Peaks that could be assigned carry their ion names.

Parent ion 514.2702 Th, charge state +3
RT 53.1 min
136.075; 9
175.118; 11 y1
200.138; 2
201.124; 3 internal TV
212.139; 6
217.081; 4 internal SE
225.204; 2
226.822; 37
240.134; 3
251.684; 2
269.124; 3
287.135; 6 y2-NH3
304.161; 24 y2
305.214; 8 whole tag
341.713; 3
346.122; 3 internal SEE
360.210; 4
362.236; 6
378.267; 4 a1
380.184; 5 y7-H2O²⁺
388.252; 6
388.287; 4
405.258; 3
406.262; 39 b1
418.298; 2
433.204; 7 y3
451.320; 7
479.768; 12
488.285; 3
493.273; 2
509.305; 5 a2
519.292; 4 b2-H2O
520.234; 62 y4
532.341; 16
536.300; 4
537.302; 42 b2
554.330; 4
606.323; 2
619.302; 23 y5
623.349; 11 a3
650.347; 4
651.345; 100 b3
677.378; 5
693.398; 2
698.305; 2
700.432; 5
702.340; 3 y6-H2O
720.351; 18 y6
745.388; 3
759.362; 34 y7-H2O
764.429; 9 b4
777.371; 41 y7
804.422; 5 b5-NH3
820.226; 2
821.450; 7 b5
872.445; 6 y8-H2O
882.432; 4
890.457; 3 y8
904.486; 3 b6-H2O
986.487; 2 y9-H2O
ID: (tmtpro)-TMNLGTVSEER
P(correct): 99%
Mods: a TMTpro tag on the N-terminus
Elemental formula: C57[13C]7H110N16[15N]2O23S
Calculated mass: 1539.7887 Da
Mass error: +0.0 ppm
Share of listed intensity explained: 74%
Precursor neutral mass: 1539.789 Da

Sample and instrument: Peptides were produced with trypsin as the protease. Which instrument? Orbitrap Fusion Lumos.